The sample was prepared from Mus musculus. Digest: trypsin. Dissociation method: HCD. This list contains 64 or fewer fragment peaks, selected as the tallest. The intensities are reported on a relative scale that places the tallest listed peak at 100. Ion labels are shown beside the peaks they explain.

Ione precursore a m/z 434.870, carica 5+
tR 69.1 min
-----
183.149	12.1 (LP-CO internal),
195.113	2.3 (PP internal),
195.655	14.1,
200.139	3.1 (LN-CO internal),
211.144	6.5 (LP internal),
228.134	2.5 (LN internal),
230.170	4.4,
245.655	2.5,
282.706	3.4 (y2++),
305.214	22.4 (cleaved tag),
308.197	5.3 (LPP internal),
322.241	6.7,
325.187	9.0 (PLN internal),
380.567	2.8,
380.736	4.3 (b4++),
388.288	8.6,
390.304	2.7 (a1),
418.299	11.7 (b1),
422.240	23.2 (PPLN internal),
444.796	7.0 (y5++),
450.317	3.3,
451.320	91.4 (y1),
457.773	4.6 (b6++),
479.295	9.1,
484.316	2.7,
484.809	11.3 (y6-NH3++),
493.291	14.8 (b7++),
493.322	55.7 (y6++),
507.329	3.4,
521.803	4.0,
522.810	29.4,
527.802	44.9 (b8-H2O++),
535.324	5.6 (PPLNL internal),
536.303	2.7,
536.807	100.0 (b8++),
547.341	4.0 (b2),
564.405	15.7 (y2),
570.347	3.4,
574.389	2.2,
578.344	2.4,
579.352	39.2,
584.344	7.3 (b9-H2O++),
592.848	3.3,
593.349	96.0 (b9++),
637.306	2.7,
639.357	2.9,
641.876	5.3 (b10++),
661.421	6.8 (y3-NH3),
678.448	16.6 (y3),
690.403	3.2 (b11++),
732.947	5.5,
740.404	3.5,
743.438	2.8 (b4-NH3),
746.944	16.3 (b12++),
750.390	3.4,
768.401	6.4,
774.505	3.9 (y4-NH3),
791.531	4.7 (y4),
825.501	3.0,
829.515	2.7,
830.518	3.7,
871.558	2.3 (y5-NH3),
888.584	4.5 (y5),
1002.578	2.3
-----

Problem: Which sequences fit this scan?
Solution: (tmtpro)-IEGRPGASLPPLNLK(tmtpro)
Conf.: 99%

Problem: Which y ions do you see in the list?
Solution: y1, y2, y3, y4, y5 and y6.

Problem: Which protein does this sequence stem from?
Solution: Pyruvate carboxylase, mitochondrial (Pc, Q05920), residues 974 to 988; number of other genes with the same peptide: 1.

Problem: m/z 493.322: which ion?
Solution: The ion y6++ accounts for m/z 493.322: the last 6 residues (PPLNLK), charge 2+.

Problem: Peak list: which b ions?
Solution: b1, b2, b4, b6, b7, b8, b9, b10, b11 and b12.